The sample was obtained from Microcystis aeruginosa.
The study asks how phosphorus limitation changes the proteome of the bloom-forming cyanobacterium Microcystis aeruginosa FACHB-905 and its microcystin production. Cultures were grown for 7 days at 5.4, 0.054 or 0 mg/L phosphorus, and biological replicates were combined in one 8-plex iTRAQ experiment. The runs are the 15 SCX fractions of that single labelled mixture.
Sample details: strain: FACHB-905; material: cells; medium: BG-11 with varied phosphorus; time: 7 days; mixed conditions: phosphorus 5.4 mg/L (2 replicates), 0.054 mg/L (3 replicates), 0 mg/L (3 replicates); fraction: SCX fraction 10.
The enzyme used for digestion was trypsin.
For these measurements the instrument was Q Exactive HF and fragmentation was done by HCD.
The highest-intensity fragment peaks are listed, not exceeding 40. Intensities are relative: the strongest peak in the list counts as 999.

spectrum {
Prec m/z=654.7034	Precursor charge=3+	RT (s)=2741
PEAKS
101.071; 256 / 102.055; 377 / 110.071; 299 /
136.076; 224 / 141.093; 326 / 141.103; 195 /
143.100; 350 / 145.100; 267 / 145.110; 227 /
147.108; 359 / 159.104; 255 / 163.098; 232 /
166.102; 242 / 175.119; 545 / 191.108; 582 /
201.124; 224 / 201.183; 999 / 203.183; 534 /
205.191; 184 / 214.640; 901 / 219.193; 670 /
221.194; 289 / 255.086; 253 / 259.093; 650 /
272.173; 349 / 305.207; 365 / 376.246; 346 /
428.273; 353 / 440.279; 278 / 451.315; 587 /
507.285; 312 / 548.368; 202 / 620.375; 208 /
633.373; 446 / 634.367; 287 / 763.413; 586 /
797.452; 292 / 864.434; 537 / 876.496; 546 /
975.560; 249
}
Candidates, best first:
#1 (itraq8)-SIEELVVVVM(ox)DRPR - 99%
Theoretical neutral mass: 1961.0923 Da | Bond coverage: 7 of 13 | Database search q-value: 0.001 | Protein: D-fructose 1,6-bisphosphatase class 2/sedoheptulose 1,7-bisphosphatase (MAE_30020, B0JKN5) | Observed mass: 1961.088 Da
Annotated peaks: 102.06 -> immonium E; 175.12 -> y1; 214.64 -> y3(2+); 272.17 -> y2; 428.27 -> y3; 633.37 -> prec-CH4SO(3+); 634.37 -> b3; 763.41 -> b4; 876.50 -> b5; 975.56 -> b6